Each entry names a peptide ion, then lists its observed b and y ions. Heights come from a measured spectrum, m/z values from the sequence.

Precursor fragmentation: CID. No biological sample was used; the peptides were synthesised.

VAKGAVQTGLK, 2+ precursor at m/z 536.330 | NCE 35
171.113; 100 "b2"
299.208; 300 "b3"
317.218; 200 "y3"
356.229; 600 "b4"
418.266; 400 "y4"
427.266; 600 "b5"
451.277; 10000 "y9++"
486.795; 3301 "y10++"
526.335; 400 "b6"
546.325; 600 "y5"
645.393; 1400 "y6"
654.393; 200 "b7"
716.430; 1100 "y7"
755.441; 400 "b8"
773.452; 7700 "y8"
812.462; 100 "b9"
901.547; 800 "y9"
925.547; 400 "b10"

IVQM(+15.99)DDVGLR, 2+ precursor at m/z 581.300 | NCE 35
175.119; 200 "y1"
213.160; 600 "b2"
288.203; 200 "y2"
341.218; 700 "b3"
345.224; 2300 "y3"
444.293; 1300 "y4"
475.224; 10000 "y8++"
488.254; 500 "b4"
524.758; 2500 "y9++"
559.320; 1400 "y5"
603.281; 200 "b5"
674.347; 1300 "y6"
718.308; 600 "b6"
817.376; 600 "b7"
821.382; 2600 "y7"
949.441; 3000 "y8"
987.482; 600 "b9"
1048.509; 200 "y9"

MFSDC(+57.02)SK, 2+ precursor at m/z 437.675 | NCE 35
234.145; 200 "y2"
279.116; 2800 "b2"
366.148; 200 "b3"
372.155; 100 "y6++"
509.202; 400 "y4"
596.234; 10000 "y5"
743.303; 4099 "y6"